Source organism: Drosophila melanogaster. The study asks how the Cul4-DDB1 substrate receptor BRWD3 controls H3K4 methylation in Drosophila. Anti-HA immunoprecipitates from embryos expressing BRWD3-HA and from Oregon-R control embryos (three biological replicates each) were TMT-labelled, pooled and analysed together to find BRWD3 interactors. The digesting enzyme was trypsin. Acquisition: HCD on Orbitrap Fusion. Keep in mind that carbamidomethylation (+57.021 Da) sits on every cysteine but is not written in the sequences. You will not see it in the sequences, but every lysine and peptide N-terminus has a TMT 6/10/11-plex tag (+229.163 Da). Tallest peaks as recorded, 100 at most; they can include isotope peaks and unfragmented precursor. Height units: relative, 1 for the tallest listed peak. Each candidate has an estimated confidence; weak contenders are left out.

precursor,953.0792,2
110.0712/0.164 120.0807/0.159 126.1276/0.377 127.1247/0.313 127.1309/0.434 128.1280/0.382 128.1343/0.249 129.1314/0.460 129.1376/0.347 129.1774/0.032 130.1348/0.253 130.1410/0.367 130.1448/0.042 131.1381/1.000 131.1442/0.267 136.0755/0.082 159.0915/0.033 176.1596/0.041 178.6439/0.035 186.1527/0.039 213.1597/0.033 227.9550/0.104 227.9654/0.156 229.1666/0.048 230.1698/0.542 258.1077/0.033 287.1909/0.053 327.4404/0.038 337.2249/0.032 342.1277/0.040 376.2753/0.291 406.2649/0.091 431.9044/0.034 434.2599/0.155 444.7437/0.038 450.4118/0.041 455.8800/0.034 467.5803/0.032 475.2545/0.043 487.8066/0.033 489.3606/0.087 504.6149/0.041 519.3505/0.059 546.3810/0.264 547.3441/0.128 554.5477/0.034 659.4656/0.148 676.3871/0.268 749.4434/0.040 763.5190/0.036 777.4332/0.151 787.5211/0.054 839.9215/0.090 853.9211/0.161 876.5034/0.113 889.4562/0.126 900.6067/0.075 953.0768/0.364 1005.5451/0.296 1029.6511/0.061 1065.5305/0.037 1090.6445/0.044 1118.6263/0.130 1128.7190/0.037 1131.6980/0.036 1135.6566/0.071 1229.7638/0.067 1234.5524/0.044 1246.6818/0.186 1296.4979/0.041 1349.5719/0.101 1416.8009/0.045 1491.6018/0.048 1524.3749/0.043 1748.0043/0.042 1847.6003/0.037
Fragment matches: 376.28 [y1 +K] | 489.36 [y2 +L] | 546.38 [y3 +G] | 659.47 [y4 +I] | 787.52 [y5 +Q] | 900.61 [y6 +L] | 1029.65 [y7 +E] | 1128.72 [y8 +V] | 1229.76 [y9 +T] | 287.19 [b1 +G] | 434.26 [b2 +F] | 547.34 [b3 +L] | 676.39 [b4 +E] | 777.43 [b5 +T] | 876.50 [b6 +V] | 1005.55 [b7 +E] | 1118.63 [b8 +L] | 1246.68 [b9 +Q] | 1416.80 [b11 +IG] | 406.26 [a2] | 519.35 [a3] | 749.44 [a5] | 953.08 [precursor^2+] | 120.08 [imm(F)] | 230.17 [whole tag] | 126.13 [reporter] | 127.12 [reporter] | 127.13 [reporter] | 128.13 [reporter] | 128.13 [reporter] | 129.13 [reporter] | 129.14 [reporter] | 130.13 [reporter] | 130.14 [reporter] | 130.14 [reporter] | 131.14 [reporter] | 131.14 [reporter]
ID: GFLETVELQIGLK
Estimated confidence: secure, 99%
Alternative assignments: none
Modifications: only the fixed ones | Molecular formula: C83[13C]8H151N17[15N]2O24 | Mass error: +2.6 ppm | Explained intensity: 79% | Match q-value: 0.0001 | Protein match: Large ribosomal subunit protein uL1 (RpL10Ab, Q9VTP4) | Location: 27-39 | Protein's organism: Drosophila melanogaster | Order not shown by the fragments: none